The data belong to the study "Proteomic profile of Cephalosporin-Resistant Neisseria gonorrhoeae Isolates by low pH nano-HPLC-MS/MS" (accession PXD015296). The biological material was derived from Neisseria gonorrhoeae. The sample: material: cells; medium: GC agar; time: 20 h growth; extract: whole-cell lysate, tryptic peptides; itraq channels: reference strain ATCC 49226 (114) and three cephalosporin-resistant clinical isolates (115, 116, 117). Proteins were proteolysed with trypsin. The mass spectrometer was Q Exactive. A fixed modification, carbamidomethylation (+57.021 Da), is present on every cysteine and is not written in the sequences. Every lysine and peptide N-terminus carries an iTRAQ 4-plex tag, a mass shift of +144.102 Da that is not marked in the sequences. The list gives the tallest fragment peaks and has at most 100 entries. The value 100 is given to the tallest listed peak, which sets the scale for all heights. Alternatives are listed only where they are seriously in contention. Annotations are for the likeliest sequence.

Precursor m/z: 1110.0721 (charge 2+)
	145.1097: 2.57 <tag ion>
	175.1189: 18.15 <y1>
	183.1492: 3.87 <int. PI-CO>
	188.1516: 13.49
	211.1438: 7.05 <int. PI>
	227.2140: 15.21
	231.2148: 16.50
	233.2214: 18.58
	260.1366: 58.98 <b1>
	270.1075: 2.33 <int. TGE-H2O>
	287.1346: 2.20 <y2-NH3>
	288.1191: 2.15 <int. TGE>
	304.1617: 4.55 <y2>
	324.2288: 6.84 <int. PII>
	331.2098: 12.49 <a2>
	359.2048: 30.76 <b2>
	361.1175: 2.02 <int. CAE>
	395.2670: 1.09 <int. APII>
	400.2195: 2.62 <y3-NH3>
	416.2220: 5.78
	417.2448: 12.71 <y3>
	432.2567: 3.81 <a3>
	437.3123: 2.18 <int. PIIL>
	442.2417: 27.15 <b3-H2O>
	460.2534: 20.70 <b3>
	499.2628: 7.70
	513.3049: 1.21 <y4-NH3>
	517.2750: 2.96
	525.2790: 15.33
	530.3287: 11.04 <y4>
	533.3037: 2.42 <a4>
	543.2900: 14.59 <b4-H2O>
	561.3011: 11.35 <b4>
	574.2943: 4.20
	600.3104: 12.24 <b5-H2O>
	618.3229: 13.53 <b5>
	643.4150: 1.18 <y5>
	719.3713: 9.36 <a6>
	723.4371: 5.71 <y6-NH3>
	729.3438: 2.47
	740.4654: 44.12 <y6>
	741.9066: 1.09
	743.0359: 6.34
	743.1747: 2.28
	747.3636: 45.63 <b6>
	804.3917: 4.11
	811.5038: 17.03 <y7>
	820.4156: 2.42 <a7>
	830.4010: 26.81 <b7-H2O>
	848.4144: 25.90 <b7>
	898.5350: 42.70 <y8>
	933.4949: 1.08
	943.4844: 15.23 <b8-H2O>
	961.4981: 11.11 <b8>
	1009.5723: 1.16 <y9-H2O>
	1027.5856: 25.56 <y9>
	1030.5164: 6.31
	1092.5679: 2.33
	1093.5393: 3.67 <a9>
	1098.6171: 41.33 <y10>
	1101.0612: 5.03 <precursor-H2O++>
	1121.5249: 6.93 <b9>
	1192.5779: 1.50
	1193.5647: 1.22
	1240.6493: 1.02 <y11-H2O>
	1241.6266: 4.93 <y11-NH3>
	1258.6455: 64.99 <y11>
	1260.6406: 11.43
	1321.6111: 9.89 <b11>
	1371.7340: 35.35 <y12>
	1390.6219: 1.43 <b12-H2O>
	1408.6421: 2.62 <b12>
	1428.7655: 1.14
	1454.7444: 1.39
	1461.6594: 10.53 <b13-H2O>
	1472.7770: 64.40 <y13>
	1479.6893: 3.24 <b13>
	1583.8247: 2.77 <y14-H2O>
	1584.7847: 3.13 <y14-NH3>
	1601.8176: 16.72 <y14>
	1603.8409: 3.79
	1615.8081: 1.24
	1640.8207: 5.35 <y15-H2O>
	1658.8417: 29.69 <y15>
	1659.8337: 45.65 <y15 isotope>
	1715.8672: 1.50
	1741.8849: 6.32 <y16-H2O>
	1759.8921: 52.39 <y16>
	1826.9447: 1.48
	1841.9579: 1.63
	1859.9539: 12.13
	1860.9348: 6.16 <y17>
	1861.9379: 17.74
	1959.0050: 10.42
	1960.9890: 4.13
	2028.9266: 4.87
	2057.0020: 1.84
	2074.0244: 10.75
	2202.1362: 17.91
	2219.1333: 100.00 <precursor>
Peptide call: DVTTGETLCAESAPIILER [0.99]
Calculated monoisotopic mass: 2218.1273 Da
Precursor error: +1.1 ppm
Explained intensity: 82%
Cleavages seen: 18 of 18
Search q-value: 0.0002
Species: Neisseria gonorrhoeae
Neutral mass: 2218.130 Da
Stretches of unproven order: none